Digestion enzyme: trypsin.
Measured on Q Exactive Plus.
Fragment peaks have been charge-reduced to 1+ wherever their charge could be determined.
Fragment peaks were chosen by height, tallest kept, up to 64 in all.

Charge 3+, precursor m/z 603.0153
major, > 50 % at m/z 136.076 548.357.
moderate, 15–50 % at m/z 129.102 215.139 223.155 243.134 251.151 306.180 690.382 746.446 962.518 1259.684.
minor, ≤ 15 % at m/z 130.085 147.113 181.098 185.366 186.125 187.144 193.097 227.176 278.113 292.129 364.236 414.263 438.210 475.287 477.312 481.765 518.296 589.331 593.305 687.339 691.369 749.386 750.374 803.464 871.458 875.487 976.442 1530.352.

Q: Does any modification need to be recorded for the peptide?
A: None.

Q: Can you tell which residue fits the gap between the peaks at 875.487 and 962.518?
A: Here the gap is 87.031, a match for serine (S) with its residue mass of 87.032.

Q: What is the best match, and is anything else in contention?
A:
* HILIAPTVSESALKEAK: confident, 99%

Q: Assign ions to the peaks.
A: 129.102 -> y1-H2O, 130.085 -> y1-NH3, 147.113 -> y1, 223.155 -> a2, 251.151 -> b2, 364.236 -> b3, 414.263 -> b8-H2O 2+, 475.287 -> y4, 477.312 -> b4, 481.765 -> y9 2+, 548.357 -> b5, 875.487 -> y8, 962.518 -> y9, 1259.684 -> y12

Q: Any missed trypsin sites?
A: 1, on the C-terminal side of K14.

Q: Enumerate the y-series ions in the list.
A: y1, y4, y8, y9 and y12.

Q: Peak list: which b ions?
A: b2, b3, b4 and b5.

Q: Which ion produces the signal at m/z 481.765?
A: The peak at m/z 481.765 is the ion y9 2+, which here means the last 9 residues (SESALKEAK), charge 2+.